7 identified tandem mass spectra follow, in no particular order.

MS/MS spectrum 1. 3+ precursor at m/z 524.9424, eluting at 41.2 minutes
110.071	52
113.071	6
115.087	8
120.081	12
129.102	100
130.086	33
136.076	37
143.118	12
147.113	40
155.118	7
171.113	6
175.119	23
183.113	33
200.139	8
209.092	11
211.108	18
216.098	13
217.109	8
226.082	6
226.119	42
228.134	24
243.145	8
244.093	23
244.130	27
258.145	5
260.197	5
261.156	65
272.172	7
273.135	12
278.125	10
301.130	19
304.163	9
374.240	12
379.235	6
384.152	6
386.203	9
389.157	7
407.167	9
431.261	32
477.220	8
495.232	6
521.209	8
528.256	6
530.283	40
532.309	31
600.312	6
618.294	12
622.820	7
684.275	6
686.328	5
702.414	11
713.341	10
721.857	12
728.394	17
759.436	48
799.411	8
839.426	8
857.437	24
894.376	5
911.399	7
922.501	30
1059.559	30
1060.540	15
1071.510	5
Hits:
  LNER[+0.9840]HYGGLTGLNK (0.90)
  LN[+0.9840]ERHYGGLTGLNK (0.05)
The site of the modification is ambiguous.
Molecular formula: C68H109N21O22 | Observed mass: 1571.805 Da | Order taken from the database: L1-N2, E3-R4, G8-L9
Interpreted peaks for the leading candidate: y(1)-H2O+ = 129.102, y(2)+ = 261.156, immonium H = 110.071, y(8)+ = 759.436, y(10)++ = 530.283, y(1)+ = 147.113, immonium Y = 136.076, y(1)-NH3+ = 130.086, y(4)+ = 431.261, y(5)+ = 532.309, y(10)+ = 1059.559, y(9)+ = 922.501, y(2)-NH3+ = 244.130, b(2)+ = 228.134, int NE = 244.093, int HY = 301.130, b(2)-NH3+ = 211.108, int NE-CO = 216.098, y(13)-NH3++ = 721.857, int GL-CO = 143.118, y(3)+ = 374.240, int HY-CO = 273.135, y(7)+ = 702.414, int TGLN = 386.203, a(2)+ = 200.139, y(2)-H2O+ = 243.145, b(8)-NH3+ = 911.399, y(11)-NH3++ = 600.312, int NE-H2O = 226.082, int GL = 171.113, y(5)-NH3++ = 258.145

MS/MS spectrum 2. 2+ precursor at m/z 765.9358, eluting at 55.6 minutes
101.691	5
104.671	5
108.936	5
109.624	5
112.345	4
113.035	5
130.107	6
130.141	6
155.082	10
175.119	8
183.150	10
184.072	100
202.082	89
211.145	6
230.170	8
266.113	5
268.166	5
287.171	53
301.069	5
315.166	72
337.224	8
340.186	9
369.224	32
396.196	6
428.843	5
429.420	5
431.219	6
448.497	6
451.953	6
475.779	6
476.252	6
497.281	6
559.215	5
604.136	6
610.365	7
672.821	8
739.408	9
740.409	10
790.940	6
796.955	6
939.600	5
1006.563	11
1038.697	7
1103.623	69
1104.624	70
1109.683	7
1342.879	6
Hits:
  [+43.0058]-SALLPGPLELQPPR (0.99)
Molecular formula: C69H115N19O20 | Taxon: Homo sapiens | Observed mass: 1529.857 Da | Order taken from the database: S1-A2, G6-L8
Interpreted peaks: b(2)-H2O+ = 184.072, b(2)+ = 202.082, b(3)+ = 315.166, y(10)+ M+1 = 1104.624, y(10)+ = 1103.623, a(3)+ = 287.171, y(3)+ = 369.224, y(9)+ = 1006.563, int LP-CO = 183.150, int PG = 155.082, y(6)+ = 739.408, int PLE = 340.186, y(1)+ = 175.119, y(5)+ = 610.365, int LP = 211.145, y(4)+ = 497.281, int LPG = 268.166

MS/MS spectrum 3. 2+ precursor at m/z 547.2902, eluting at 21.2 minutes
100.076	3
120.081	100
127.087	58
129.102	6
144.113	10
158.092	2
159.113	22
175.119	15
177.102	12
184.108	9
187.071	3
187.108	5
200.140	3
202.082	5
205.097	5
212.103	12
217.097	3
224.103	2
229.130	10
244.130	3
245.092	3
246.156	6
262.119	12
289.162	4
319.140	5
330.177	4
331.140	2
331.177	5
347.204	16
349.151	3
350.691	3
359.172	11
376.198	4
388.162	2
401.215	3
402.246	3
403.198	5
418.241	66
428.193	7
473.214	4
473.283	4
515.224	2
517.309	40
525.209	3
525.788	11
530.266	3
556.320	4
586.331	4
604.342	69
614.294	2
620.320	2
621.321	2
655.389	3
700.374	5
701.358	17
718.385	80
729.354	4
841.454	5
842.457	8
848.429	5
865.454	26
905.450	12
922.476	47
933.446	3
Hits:
  [+43.0058]-KGFNSVATAR (0.99)
Molecular formula: C46H76N16O15 | Taxon: Homo sapiens | Observed mass: 1092.566 Da | Order taken from the database: none
Interpreted peaks: immonium F = 120.081, y(7)+ = 718.385, y(6)+ = 604.342, y(4)+ = 418.241, y(9)+ = 922.476, y(5)+ = 517.309, y(8)+ = 865.454, int SV-CO = 159.113, y(7)-NH3+ = 701.358, y(3)+ = 347.204, y(1)+ = 175.119, b(2)-NH3+ = 212.103, int GF-CO = 177.102, y(9)-NH3+ = 905.450, int FN = 262.119, b(3)-NH3+ = 359.172, a(1)+ = 144.113, b(2)+ = 229.130, y(2)+ = 246.156, int SV = 187.108, int GF = 205.097, b(8)+ = 848.429, y(7)-H2O+ = 700.374, int NS = 202.082, int GFN = 319.140, b(3)+ = 376.198, y(6)-H2O+ = 586.331, b(4)-NH3+ = 473.214, y(3)-NH3+ = 330.177, y(4)-NH3+ = 401.215, y(7)-H2O++ = 350.691, int ATA = 244.130, int FNS = 349.151, int FNS-H2O = 331.140, y(1)-NH3+ = 158.092

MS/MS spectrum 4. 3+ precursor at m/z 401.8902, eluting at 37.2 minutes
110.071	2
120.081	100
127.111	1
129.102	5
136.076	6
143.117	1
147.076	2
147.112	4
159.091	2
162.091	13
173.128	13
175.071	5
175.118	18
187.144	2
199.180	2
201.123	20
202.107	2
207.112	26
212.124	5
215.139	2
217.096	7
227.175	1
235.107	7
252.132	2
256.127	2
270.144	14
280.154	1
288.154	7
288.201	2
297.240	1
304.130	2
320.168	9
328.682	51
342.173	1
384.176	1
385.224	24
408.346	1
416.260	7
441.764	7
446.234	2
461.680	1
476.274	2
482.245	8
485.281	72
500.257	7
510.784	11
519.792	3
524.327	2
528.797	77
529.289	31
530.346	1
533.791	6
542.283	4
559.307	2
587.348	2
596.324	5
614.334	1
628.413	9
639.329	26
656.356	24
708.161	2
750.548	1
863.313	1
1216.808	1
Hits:
  FSSLLPGGNRR (0.99)
Molecular formula: C52H86N18O15 | Taxon: Homo sapiens | Observed mass: 1202.649 Da | Order taken from the database: G7-R10
Interpreted peaks: immonium F = 120.081, y(10)++ = 528.797, y(9)++ = 485.281, y(6)++ = 328.682, a(2)+ = 207.112, y(6)-NH3+ = 639.329, y(6)+ = 656.356, y(7)++ = 385.224, int SL = 201.123, y(1)+ = 175.118, int SSL-H2O = 270.144, int SL-CO = 173.128, y(6)-NH3++ = 320.168, int PGGNR = 482.245, y(8)++ = 441.764, int SSL = 288.154, b(2)+ = 235.107, b(2)-H2O+ = 217.096, int SS = 175.071, y(5)-NH3+ = 542.283, y(10)-H2O++ = 519.792, y(9)-H2O++ = 476.274, int SS-CO = 147.076, y(5)+ = 559.307, b(3)-H2O+ = 304.130, int LL-CO = 199.180, int LL = 227.175, y(5)++ = 280.154

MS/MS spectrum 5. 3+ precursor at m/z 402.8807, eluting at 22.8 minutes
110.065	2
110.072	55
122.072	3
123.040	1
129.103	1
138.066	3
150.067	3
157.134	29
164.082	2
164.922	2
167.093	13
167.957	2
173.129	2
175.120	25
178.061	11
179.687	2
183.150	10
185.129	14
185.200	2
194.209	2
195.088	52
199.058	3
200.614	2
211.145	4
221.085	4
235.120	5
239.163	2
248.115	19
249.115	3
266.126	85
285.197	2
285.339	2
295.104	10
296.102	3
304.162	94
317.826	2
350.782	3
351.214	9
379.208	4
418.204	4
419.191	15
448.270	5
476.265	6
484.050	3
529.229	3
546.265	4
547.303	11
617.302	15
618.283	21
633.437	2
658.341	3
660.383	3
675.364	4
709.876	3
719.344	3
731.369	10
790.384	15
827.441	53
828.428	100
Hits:
  IAGHPLAQN[+0.9840]ER (0.98)
Molecular formula: C51H83N17O17 | Taxon: Homo sapiens | Observed mass: 1205.620 Da | Order taken from the database: I1-A2, G3-H4
Interpreted peaks: y(7)+ = 828.428, y(2)+ = 304.162, int AGH = 266.126, immonium H = 110.072, int GH = 195.088, a(2)+ = 157.134, y(1)+ = 175.120, y(5)+ = 618.283, y(3)+ = 419.191, b(2)+ = 185.129, int GH-CO = 167.093, int PL-CO = 183.150, y(6)+ = 731.369, a(4)+ = 351.214, b(5)+ = 476.265, a(5)+ = 448.270, int HP = 235.120, b(4)+ = 379.208, int PL = 211.145, b(7)+ = 660.383, y(4)-H2O+ = 529.229

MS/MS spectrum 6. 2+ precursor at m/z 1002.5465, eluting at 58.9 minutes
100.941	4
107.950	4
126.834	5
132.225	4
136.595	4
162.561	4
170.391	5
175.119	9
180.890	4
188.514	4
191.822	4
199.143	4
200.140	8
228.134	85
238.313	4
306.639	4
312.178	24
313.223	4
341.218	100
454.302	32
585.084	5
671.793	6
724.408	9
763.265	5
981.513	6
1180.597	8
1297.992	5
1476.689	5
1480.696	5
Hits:
  [+43.0058]-ALLLVGDVAQAADVAIEHR (0.90)
Molecular formula: C87H146N26O28 | Taxon: Homo sapiens | Observed mass: 2003.078 Da | Order taken from the database: A1-L2, V5-V8, A9-Q10, A11-D13, V14-E17
Interpreted peaks: b(3)+ = 341.218, b(2)+ = 228.134, b(4)+ = 454.302, y(2)+ = 312.178, y(6)+ = 724.408, y(1)+ = 175.119, y(11)+ = 1180.597, a(2)+ = 200.140, y(9)+ = 981.513, a(3)+ = 313.223

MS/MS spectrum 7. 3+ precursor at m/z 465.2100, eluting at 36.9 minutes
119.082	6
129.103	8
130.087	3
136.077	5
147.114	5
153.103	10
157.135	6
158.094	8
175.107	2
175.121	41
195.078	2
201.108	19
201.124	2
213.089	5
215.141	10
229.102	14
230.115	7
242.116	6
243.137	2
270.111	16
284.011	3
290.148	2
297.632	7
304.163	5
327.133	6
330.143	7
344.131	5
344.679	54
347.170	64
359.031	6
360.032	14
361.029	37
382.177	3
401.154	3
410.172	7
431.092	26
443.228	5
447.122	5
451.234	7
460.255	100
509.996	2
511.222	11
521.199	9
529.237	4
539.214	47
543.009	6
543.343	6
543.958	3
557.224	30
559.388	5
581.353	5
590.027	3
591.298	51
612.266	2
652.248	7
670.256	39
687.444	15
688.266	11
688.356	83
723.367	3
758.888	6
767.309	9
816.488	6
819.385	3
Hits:
  EGTGTEMPMIGDR (0.99)
Molecular formula: C55H92N16O22S2 | Taxon: Homo sapiens | Observed mass: 1392.608 Da | Order taken from the database: E1-E6
Interpreted peaks: y(4)+ = 460.255, y(6)+ = 688.356, y(3)+ = 347.170, y(6)++ = 344.679, y(5)+ = 591.298, y(1)+ = 175.121, b(6)-H2O+ = 557.224, int MP-CO = 201.108, b(3)-H2O+ = 270.111, int MP = 229.102, b(7)-H2O+ = 688.266, y(1)-NH3+ = 158.094, y(3)-NH3+ = 330.143, b(4)-H2O+ = 327.133, y(4)-NH3+ = 443.228, y(7)+ = 819.385, y(2)+ = 290.148

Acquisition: Sampled organism(s): Homo sapiens. The proteins had been digested by trypsin. Fragmentation technique: HCD.